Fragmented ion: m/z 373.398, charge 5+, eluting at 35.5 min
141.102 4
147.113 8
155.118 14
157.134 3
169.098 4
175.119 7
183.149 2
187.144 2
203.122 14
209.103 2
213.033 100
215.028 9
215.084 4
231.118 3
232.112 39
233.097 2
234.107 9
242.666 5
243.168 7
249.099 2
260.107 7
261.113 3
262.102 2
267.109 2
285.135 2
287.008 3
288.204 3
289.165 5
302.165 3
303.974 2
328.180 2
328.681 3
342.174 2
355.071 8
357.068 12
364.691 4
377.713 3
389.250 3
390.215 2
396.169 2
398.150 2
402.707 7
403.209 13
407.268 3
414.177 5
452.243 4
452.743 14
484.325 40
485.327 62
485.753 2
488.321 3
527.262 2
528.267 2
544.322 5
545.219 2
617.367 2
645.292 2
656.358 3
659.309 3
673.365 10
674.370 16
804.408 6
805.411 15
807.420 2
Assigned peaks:
175.119  y(1)+
209.103  b(2)+
288.204  y(2)+
342.174  b(6)++
377.713  y(6)++
389.250  y(3)+
485.753  y(8)++
488.321  y(4)+
528.267  b(5)-H2O+
617.367  y(5)+
Ranking:
1) AHVTHHPISEHEVTLR (good, 90%)
Theoretical neutral mass: 1861.9547 Da | Matched intensity: 5% | Bonds covered: 9 of 15 | Measured neutral mass: 1861.954 Da | Stretches of unproven order: A1-H2, V3-H6, P7-I8, S9-E10

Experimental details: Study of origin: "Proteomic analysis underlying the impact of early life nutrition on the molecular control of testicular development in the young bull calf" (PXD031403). The material is from Bos taurus. Recorded for this sample: material: testes parenchyma. The digest was prepared with trypsin. Instrument: Q Exactive; fragmentation: HCD.